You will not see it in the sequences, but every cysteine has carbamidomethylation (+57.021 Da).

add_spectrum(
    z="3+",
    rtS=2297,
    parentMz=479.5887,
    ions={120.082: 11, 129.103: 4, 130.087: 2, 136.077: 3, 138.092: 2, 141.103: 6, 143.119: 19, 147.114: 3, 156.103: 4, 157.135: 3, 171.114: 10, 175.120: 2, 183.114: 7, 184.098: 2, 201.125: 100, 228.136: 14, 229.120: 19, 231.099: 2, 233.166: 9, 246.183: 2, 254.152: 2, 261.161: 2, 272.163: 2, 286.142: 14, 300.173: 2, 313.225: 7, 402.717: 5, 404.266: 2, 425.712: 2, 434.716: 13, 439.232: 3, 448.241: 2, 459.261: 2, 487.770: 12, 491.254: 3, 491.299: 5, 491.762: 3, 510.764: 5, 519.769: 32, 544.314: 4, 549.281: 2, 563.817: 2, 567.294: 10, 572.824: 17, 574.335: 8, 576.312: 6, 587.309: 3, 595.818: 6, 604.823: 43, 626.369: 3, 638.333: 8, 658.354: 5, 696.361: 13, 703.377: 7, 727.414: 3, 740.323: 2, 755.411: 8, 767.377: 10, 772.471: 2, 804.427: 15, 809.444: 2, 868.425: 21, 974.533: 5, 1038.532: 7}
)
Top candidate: DLGLGLTEM[Oxidation]STRK [99%]
Formula: C59H105N17O22S
Error: +7.1 ppm
Intensity explained: 77%
Protein match: Protocadherin beta-16 (PCDHB16, Q9NRJ7)
Order not shown by the fragments: D1-L2, T11-R12
Assignments: 129.103: y1-H2O+, 130.087: y1-NH3+, 143.119: int. LG-CO, 147.114: y1+, 171.114: int. LG, 201.125: a2+, 228.136: int. GLG, 229.120: b2+, 231.099: int. TE, 254.152: int. GLT-H2O, 272.163: int. GLT, 286.142: b3+, 402.717: y7-CH4SO++, 404.266: y3+, 425.712: y7-H2O++, 434.716: y7++, 459.261: y8-CH4SO++, 487.770: y9-CH4SO++, 491.254: y8++, 491.299: y4+, 510.764: y9-H2O++, 519.769: y9++, 544.314: y10-CH4SO++, 572.824: y11-CH4SO++, 574.335: y5-CH4SO+, 576.312: y10++, 595.818: y11-H2O++, 604.823: y11++, 638.333: y5+, 703.377: y6-CH4SO+, 767.377: y6+, 804.427: y7-CH4SO+, 868.425: y7+, 974.533: y9-CH4SO+, 1038.532: y9+

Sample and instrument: The specimen is from Homo sapiens. Digestion: trypsin. Method used for fragmentation: HCD.